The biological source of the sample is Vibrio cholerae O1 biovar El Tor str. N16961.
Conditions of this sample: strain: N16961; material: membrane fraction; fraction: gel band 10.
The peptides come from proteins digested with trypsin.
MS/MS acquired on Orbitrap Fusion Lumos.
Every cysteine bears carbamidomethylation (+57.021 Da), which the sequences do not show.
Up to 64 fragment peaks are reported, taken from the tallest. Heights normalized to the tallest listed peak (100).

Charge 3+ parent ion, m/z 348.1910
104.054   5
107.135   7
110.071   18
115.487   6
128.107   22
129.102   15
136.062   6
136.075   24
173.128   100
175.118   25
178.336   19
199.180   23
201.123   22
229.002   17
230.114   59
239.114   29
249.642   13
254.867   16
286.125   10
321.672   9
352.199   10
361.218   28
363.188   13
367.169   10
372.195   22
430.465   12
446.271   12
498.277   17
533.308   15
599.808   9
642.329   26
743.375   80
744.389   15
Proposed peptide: VTVTGSHSVR (confidence 0.90)
Molecular formula: C43H75N15O15 | Calculated mass: 1041.5567 Da | Matched intensity: 52% | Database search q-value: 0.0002 | Protein: Nucleoid-associated protein VC_1055 (VC_1055, Q9KT50) | Taxon: Vibrio cholerae | Observed mass: 1041.551 Da | Order not fixed by the main ion series: V1-T2, G5-S6, S8-V9
Identified fragments:
immonium H 110.07
a2 173.13
y1 175.12
b2 201.12
y4^2+ 249.64
y6^2+ 321.67
y3 361.22
y7-H2O^2+ 363.19
y7^2+ 372.20
y4 498.28
y6 642.33
y7 743.38